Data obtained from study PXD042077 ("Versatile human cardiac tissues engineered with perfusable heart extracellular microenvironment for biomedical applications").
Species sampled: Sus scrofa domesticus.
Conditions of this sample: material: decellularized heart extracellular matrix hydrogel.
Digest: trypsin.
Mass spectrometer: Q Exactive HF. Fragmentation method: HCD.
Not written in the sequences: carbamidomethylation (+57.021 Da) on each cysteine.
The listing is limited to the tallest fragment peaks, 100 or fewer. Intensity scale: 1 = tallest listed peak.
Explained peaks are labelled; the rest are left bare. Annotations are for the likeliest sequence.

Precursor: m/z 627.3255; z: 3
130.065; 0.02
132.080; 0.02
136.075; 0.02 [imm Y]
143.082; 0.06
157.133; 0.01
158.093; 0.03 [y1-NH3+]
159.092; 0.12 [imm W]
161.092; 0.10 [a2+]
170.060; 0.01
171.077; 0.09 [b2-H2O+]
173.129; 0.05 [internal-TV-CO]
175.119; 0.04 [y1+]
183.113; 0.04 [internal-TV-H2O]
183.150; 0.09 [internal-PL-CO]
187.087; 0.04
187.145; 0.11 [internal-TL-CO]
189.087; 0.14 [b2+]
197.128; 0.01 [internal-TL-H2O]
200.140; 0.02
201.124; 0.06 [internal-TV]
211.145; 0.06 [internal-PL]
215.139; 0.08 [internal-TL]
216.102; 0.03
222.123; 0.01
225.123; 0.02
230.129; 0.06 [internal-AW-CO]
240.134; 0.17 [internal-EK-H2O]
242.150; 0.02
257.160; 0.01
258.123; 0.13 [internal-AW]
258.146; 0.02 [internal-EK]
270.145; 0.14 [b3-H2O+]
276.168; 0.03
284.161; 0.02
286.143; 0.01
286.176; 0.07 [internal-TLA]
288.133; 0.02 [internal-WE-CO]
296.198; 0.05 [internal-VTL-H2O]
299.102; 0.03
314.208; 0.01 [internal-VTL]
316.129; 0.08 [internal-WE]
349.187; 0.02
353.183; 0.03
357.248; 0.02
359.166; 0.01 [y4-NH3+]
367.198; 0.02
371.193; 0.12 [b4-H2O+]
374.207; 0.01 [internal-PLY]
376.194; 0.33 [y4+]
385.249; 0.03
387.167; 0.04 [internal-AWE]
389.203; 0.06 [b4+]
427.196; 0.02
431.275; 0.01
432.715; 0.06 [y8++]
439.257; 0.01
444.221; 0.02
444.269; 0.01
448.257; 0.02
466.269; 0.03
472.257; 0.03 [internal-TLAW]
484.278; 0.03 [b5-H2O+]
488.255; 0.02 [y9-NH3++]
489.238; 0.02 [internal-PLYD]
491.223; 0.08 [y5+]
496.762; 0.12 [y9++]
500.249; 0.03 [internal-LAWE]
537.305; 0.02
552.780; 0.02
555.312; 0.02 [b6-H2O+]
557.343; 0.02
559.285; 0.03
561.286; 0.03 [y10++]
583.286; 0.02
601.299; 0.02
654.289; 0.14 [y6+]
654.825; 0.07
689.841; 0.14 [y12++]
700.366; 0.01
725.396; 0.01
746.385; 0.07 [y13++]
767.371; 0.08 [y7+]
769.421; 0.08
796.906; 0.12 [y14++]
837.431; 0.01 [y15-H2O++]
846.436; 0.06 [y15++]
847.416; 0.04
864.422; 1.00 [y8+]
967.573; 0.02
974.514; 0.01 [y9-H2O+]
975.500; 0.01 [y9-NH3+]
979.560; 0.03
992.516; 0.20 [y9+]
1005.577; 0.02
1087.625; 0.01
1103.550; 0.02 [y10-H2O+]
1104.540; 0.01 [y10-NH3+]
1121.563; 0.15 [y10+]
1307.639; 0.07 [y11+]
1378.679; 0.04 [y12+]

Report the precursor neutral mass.
First m/z − 1.00728, then × 3: 1878.955 Da.

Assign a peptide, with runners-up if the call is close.
STVTLAWEKPLYDGGSR
Assignment confidence: 99%

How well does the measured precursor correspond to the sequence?
Referenced to the computed m/z of 627.3231, the error is +3.8 ppm.

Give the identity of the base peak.
m/z 864.422, ion y8+, the last 8 residues (PLYDGGSR), charge 1+.

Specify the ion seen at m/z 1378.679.
Identity of m/z 1378.679: y12+ - the last 12 residues (AWEKPLYDGGSR), charge 1+.